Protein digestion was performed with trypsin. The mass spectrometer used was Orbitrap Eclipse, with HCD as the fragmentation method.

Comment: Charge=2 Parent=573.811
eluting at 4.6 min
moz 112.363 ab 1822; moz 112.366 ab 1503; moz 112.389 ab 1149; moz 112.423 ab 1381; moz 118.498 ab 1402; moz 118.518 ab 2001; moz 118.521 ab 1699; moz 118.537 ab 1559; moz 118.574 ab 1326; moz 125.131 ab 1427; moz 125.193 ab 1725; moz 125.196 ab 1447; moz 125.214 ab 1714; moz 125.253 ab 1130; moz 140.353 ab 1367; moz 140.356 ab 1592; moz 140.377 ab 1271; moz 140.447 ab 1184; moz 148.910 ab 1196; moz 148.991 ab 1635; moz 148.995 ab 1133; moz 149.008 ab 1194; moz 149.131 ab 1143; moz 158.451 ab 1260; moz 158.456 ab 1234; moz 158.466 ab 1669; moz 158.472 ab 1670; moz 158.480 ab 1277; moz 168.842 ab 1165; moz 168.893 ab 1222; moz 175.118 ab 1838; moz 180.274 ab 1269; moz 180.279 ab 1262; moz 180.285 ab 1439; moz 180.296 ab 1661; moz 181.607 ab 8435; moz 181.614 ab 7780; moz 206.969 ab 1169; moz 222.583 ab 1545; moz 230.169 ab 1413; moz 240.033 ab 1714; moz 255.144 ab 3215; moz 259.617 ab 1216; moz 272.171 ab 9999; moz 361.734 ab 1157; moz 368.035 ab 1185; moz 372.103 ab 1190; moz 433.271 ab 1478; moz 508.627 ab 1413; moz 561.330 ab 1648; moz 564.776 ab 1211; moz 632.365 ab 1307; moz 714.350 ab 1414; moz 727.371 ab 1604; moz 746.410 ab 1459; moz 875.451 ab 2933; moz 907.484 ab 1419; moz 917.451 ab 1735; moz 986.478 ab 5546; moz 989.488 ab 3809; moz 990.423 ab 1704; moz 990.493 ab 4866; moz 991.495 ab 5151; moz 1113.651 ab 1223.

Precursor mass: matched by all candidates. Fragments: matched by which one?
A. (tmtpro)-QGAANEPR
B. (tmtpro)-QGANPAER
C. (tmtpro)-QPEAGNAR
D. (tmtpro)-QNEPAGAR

Which one? A, (tmtpro)-QGAANEPR.

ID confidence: 99%
Peak labels:
175.118: y1
255.144: y2-NH3
272.171: y2
433.271: b1
561.330: b3
632.365: b4
714.350: y7
746.410: b5
875.451: b6